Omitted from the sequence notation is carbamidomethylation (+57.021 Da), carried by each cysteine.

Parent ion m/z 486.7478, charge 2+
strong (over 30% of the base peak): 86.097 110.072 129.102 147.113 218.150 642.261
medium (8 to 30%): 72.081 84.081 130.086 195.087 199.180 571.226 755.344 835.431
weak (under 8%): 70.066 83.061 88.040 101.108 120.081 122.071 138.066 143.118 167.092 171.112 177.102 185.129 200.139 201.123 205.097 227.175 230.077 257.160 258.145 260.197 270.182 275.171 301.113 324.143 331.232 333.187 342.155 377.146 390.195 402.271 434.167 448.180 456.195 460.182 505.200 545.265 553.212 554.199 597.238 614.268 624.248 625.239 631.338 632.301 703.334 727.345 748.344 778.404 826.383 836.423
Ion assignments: y1 147.113 | y2 218.150 | y3 331.232 | y4 402.271 | y6 631.338 | y7 778.404 | y8 835.431 | b2 195.087 | b3 342.155 | b4 456.195 | b5 571.226 | b6 642.261 | b7 755.344 | b8 826.383 | y1-18 129.102 | y1-17 130.086 | y2-18 200.139 | y2-17 201.123 | b3-18 324.143 | b5-18 553.212 | b5-17 554.199 | b6-18 624.248 | b6-17 625.239 | a2 167.092 | a6 614.268 | internal-GF-28 177.102 | internal-AI 185.129 | internal-GF 205.097 | internal-ND 230.077 | internal-NDA 301.113 | internal-FND 377.146 | internal-GFND 434.167 | internal-FNDA 448.180 | immonium K-17 84.081 | immonium L/I 86.097 | immonium D 88.040 | immonium K 101.108 | immonium H 110.072 | immonium F 120.081
Hits:
- HGFNDAIAK, probability 0.99
Calculated monoisotopic mass: 971.4825 Da
Neutral mass: 971.481 Da
Residues the ladder does not order: none

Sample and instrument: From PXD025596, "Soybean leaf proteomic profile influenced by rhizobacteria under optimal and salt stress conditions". The sample under study is from Glycine max. Leaf protein extracted with a plant total protein kit after methanol/acetone washes, tryptic digestion, shotgun LC-MS/MS on Orbitrap, Mascot search against soybean RefSeq. Conditions of this sample: material: leaf; setting: growth chamber, vermiculite; time: 28 days after planting. Proteolysis: trypsin. Instrument of acquisition: Q Exactive HF.